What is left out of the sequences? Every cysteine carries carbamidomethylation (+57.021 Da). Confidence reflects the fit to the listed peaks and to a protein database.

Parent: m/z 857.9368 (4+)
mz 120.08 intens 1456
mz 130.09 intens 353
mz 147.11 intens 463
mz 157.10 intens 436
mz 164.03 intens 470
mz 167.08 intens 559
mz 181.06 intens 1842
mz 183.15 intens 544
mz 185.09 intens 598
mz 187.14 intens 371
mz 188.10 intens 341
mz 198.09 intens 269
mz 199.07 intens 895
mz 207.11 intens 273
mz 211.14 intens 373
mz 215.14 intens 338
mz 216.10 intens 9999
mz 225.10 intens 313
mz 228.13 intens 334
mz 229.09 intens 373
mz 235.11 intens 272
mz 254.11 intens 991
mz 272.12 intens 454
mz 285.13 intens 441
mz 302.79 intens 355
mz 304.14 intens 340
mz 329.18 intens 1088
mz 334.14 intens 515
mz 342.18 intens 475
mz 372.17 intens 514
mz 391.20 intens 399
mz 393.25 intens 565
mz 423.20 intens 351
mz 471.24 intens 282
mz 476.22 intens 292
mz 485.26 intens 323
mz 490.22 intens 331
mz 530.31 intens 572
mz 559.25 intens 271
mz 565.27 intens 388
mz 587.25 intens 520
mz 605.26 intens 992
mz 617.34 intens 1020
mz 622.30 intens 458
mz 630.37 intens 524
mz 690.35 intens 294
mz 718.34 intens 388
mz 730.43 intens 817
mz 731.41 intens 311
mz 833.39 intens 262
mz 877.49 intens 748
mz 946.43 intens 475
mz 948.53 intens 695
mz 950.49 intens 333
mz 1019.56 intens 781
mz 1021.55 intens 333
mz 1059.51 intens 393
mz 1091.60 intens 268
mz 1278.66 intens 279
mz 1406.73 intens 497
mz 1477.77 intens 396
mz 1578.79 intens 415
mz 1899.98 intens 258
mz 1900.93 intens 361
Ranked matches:
#1 SQLPSSFADLNNIAAPSHTAGASTAAAFLSHFVK 90%
Modified residues: none | Calculated monoisotopic mass: 3427.7161 Da | Mass error: +0.6 ppm | Share of listed intensity explained: 74% | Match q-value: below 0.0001 | Protein match: Peptidase B (pepB, B4EZU1) | Species: Proteus mirabilis | Observed mass: 3427.718 Da | Order not shown by the fragments: S1-Q2, P4-A15, P16-T19, G21-A25, F32-V33
Peak assignments:
mz 120.08 intens 1456 <immonium F>
mz 130.09 intens 353 <y1-NH3>
mz 147.11 intens 463 <y1>
mz 157.10 intens 436 <internal PS-CO>
mz 164.03 intens 470 <n/a>
mz 167.08 intens 559 <internal PS-H2O>
mz 181.06 intens 1842 <n/a>
mz 183.15 intens 544 <internal LP-CO>
mz 185.09 intens 598 <internal PS>
mz 187.14 intens 371 <n/a>
mz 188.10 intens 341 <a2>
mz 198.09 intens 269 <b2-H2O>
mz 199.07 intens 895 <b2-NH3>
mz 207.11 intens 273 <internal SF-CO>
mz 211.14 intens 373 <internal LP>
mz 215.14 intens 338 <n/a>
mz 216.10 intens 9999 <b2>
mz 225.10 intens 313 <internal SH>
mz 228.13 intens 334 <internal LN>
mz 229.09 intens 373 <internal NN>
mz 235.11 intens 272 <internal SF>
mz 254.11 intens 991 <internal PSS-H2O>
mz 272.12 intens 454 <internal PSS>
mz 285.13 intens 441 <internal HF>
mz 302.79 intens 355 <n/a>
mz 304.14 intens 340 <n/a>
mz 329.18 intens 1088 <b3>
mz 334.14 intens 515 <internal FAD>
mz 342.18 intens 475 <internal LNN>
mz 372.17 intens 514 <internal SHF>
mz 391.20 intens 399 <n/a>
mz 393.25 intens 565 <y3>
mz 423.20 intens 351 <internal PSHT>
mz 471.24 intens 282 <internal SHFV>
mz 476.22 intens 292 <n/a>
mz 485.26 intens 323 <n/a>
mz 490.22 intens 331 <n/a>
mz 530.31 intens 572 <y4>
mz 559.25 intens 271 <n/a>
mz 565.27 intens 388 <n/a>
mz 587.25 intens 520 <n/a>
mz 605.26 intens 992 <internal PSSFAD>
mz 617.34 intens 1020 <y5>
mz 622.30 intens 458 <n/a>
mz 630.37 intens 524 <n/a>
mz 690.35 intens 294 <n/a>
mz 718.34 intens 388 <n/a>
mz 730.43 intens 817 <y6>
mz 731.41 intens 311 <n/a>
mz 833.39 intens 262 <n/a>
mz 877.49 intens 748 <y7>
mz 946.43 intens 475 <n/a>
mz 948.53 intens 695 <y8>
mz 950.49 intens 333 <y19++>
mz 1019.56 intens 781 <y9>
mz 1021.55 intens 333 <n/a>
mz 1059.51 intens 393 <n/a>
mz 1091.60 intens 268 <n/a>
mz 1278.66 intens 279 <n/a>
mz 1406.73 intens 497 <y14>
mz 1477.77 intens 396 <y15>
mz 1578.79 intens 415 <n/a>
mz 1899.98 intens 258 <y19>
mz 1900.93 intens 361 <n/a>

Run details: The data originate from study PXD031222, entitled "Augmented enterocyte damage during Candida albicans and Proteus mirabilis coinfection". Species listed for the study: Candida albicans and Proteus mirabilis HI4320. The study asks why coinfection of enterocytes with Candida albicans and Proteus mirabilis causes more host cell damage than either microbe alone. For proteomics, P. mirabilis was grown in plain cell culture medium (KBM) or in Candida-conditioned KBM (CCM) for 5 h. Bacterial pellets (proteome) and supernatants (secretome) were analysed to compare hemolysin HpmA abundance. Sample conditions: strain: HI4320; medium: KBM cell culture medium; treatment: none (unconditioned medium); time: 5 h. Proteins were subjected to digestion with trypsin. Instrument for these spectra: Q Exactive HF.